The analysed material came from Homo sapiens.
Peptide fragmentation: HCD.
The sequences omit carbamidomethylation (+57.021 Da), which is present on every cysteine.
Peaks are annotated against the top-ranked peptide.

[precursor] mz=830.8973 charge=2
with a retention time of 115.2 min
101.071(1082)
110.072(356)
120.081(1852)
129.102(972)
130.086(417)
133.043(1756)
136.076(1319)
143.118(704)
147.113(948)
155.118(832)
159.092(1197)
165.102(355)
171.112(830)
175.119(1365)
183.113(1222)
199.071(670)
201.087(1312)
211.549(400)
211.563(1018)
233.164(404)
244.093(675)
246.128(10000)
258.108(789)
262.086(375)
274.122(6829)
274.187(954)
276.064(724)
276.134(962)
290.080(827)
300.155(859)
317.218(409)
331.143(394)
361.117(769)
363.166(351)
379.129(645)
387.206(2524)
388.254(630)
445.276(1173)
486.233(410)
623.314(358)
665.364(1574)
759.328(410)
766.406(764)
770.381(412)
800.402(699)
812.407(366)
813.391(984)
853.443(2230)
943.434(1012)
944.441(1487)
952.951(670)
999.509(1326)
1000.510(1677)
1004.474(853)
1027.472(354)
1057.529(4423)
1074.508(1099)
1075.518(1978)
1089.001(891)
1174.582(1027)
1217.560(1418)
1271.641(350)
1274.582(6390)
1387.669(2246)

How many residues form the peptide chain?
16 residues in total.

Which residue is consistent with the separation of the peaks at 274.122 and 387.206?
The gap equals 113.084 and corresponds to leucine or isoleucine (L/I), which has a residue mass of 113.084.

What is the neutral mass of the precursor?
With 1.00728 as the proton mass, (m/z − 1.00728) × 2 = 1659.780 Da.

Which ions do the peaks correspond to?
- y1+ +K, 147.113
- y3+ +AV, 317.218
- y4+ +A, 388.254
- y5+ +G, 445.276
- y7+ +GY, 665.364
- y8+ +T, 766.406
- y9+ +S, 853.443
- y10+ +F, 1000.510
- y11+ +G, 1057.529
- y12+ +C, 1217.560
- y13+ +G, 1274.582
- y14+ +I, 1387.669
- b2+ +CL, 274.122
- b3+ +I, 387.206
- y1-H2O+, 129.102
- y1-NH3+, 130.086
- a1+, 133.043
- a2+, 246.128
- IG-CO internal, 143.118
- IG internal, 171.112
- IGC internal, 331.143
- YGAA internal, 363.166
- imm(F), 120.081
- imm(Y), 136.076

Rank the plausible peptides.
CLIGCGFSTGYGAAVK
Confidence: near certain, 99%